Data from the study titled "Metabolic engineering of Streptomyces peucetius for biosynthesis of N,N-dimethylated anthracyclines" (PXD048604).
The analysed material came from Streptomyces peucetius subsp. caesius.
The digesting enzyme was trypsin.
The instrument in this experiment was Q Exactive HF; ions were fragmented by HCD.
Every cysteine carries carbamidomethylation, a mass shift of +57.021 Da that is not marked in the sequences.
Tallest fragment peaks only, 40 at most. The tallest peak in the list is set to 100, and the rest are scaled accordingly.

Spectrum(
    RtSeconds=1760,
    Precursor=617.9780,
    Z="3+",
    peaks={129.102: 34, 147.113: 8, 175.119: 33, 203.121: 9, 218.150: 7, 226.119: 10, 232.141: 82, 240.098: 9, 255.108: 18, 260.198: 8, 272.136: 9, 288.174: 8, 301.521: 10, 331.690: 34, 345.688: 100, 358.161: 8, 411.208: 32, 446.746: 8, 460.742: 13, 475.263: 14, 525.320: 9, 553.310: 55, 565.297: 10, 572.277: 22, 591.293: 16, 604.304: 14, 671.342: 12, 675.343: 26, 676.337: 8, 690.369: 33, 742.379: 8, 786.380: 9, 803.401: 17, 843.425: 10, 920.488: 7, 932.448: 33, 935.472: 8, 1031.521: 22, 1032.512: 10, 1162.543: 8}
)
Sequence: DRPALHMVEQAEKDGR, secure, 99%
Mods: none
Formula: C76H126N26O26S
Theoretical neutral mass: 1850.9057 Da
Error: +3.5 ppm
Bond coverage: 11 of 15
From protein: Cysteine synthase (OGH68_13190, A0ABY6I5S5)
Precursor neutral mass: 1850.912 Da
Fragment ions:
- b6^2+, 345.688
- y2, 232.141
- b5, 553.310
- y8, 932.448
- b6, 690.369
- y1, 175.119
- b7^2+, 411.208
- y6, 675.343
- y9, 1031.521
- b2-NH3, 255.108
- y7, 803.401
- y5, 604.304
- y4, 475.263
- b8^2+, 460.742
- y7-NH3, 786.380
- b2, 272.136
- y10, 1162.543